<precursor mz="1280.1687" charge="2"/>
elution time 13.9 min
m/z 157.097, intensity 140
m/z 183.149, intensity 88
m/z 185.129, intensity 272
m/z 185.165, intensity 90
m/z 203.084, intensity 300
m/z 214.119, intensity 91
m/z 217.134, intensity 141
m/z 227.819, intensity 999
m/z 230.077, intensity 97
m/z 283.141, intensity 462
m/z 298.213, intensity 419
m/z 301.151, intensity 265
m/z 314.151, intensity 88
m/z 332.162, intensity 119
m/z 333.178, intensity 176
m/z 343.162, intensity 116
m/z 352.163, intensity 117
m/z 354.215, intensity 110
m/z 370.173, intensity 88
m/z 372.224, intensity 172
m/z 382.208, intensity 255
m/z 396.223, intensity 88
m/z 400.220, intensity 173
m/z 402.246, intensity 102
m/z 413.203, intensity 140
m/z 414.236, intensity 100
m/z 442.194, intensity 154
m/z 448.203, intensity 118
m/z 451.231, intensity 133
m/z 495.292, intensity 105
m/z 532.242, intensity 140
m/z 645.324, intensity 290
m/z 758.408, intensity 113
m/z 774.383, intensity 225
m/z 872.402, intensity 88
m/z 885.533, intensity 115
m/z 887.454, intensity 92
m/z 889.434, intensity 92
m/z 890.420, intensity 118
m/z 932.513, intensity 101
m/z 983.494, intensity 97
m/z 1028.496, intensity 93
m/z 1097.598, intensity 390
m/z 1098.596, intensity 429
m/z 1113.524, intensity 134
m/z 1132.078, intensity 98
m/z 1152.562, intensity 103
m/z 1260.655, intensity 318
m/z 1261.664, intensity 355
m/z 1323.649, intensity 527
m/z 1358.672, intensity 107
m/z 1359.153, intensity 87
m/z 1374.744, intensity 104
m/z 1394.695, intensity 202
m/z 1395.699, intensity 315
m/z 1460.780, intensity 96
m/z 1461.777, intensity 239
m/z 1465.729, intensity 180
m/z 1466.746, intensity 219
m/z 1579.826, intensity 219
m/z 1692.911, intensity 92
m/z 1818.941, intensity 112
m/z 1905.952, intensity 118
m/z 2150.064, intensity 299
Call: IAIIPFSNDQSIYPIIEQDLNR
Confidence in the match: possible, 45%
Also possible: IAILPFSNDQSIYPIIEQDLNR (possible, 45%)
The I/L forms fit the peaks equally well.
What each peak is (top candidate): 185.13 b2 | 298.21 b3 | 402.25 y3 | 645.32 y5 | 774.38 y6 | 887.45 y7 | 1097.60 y9 | 1098.60 y9+i | 1260.66 y10 | 1261.66 y10+i | 1460.78 y12

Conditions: The peptides result from digestion with trypsin. Acquired on Orbitrap Exploris 240.